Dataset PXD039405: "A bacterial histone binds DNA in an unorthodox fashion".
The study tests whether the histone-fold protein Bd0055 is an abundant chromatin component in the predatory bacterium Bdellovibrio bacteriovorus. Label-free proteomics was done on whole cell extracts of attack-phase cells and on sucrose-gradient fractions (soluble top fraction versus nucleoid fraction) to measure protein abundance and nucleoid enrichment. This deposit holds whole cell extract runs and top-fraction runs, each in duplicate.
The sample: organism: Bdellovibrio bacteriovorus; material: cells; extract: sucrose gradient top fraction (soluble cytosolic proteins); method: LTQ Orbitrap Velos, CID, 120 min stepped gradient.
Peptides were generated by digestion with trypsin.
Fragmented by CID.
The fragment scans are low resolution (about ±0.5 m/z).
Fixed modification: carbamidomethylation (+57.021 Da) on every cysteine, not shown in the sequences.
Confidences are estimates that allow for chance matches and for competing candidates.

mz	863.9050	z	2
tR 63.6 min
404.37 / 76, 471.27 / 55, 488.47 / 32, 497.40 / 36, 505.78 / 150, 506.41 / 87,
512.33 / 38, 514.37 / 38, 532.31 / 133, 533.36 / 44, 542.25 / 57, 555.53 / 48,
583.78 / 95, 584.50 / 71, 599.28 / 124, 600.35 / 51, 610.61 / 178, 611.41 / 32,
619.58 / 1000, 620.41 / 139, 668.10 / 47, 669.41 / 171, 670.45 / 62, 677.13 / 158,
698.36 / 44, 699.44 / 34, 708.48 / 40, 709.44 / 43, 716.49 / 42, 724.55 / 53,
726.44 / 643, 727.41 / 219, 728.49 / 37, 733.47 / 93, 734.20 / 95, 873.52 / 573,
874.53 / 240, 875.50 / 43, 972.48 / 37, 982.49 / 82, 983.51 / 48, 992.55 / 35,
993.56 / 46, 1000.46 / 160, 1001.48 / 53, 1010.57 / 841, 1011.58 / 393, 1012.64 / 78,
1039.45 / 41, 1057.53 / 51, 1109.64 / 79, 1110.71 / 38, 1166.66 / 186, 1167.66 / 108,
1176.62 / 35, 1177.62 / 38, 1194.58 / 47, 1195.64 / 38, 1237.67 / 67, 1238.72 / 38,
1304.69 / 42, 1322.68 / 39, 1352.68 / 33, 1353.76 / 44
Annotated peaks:
y3 +TQR: 404.37
y4 +Q: 532.31
y5 +H: 669.41
y6 +G: 726.44
y7 +F: 873.52
y8 +H: 1010.57
y8 2+: 505.78
y9 +V: 1109.64
y9 2+: 555.53
y10 +G: 1166.66
y10 2+: 583.78
y11 +A: 1237.67
y11 2+: 619.58
y12 +D: 1352.68
y12 2+: 677.13
y13 2+ +L: 733.47
b7: 716.49
b9 +HF: 1000.46
b10 +G: 1057.53
b11 +H: 1194.58
b12 +Q: 1322.68
y4-H2O: 514.37
y6-H2O: 708.48
y6-NH3: 709.44
y8-H2O: 992.55
y8-NH3: 993.56
y11-H2O 2+: 610.61
b4-H2O: 471.27
b5-H2O: 542.25
b6-H2O: 599.28
b7-H2O: 698.36
b9-H2O: 982.49
b10-H2O: 1039.45
b11-H2O: 1176.62
b12-H2O: 1304.69
y4 13C: 533.36
y5 13C: 670.45
y6 13C: 727.41
y7 13C: 874.53
b9-H2O 13C: 983.51
b9 13C: 1001.48
y8 13C: 1011.58
y9 13C: 1110.71
y10 13C: 1167.66
b11 13C: 1195.64
y11 13C: 1238.72
Candidate peptides:
  EMLDAGVHFGHQTQR with an M+1 precursor: probable
Calculated mass: 1724.8053 Da
Explained intensity: 87%
Bond coverage: 11 of 14
From protein: Small ribosomal subunit protein uS2 (rpsB, Q6MGY6)
Residues: 8-22
Neutral mass: 1725.795 Da (M+1 peak)
Stretches of unproven order: E1-M2, T13-R15